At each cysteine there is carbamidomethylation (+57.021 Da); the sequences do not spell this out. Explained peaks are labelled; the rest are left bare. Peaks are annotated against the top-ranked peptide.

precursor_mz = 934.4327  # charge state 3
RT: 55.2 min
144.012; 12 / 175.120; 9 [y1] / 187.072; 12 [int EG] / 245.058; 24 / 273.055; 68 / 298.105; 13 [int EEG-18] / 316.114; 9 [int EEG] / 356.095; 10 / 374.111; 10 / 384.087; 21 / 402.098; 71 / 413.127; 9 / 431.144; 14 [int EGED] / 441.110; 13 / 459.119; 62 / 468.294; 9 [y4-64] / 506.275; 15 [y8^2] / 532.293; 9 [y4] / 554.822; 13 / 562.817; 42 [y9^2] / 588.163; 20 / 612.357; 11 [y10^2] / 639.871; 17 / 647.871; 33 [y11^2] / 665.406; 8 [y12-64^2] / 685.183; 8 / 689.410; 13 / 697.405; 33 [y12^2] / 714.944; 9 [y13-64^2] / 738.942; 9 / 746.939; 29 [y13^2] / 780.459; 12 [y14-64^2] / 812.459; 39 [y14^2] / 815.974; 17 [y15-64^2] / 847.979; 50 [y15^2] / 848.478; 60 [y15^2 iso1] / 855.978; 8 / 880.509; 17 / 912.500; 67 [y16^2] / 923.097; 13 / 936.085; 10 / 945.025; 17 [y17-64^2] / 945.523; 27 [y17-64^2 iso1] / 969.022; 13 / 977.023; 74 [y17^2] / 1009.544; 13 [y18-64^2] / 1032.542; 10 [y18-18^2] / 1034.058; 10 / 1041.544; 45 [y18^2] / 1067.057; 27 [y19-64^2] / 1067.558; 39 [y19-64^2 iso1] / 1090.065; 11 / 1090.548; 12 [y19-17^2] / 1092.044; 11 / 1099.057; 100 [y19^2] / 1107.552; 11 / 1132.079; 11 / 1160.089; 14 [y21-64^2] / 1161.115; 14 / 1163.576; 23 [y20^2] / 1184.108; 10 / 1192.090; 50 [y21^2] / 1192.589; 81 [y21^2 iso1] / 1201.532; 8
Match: CEEGEDEEEAMVVAVIPRPEPM(+15.99)LR
Assignment confidence: 99%
Modifications: oxidation on M22
Formula: C116H189N31O43S3
Calculated monoisotopic mass: 2800.2718 Da
Precursor mass error: +1.6 ppm
Share of listed intensity explained: 66%
Source protein: Spindlin interactor and repressor of chromatin-binding protein (SPINDOC, Q9BUA3)
Position in protein: 19-42
Stretches of unproven order: C1-E3, P17-E20, P21-L23

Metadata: Sample: Homo sapiens. The protease used was trypsin. Dissociation method: HCD.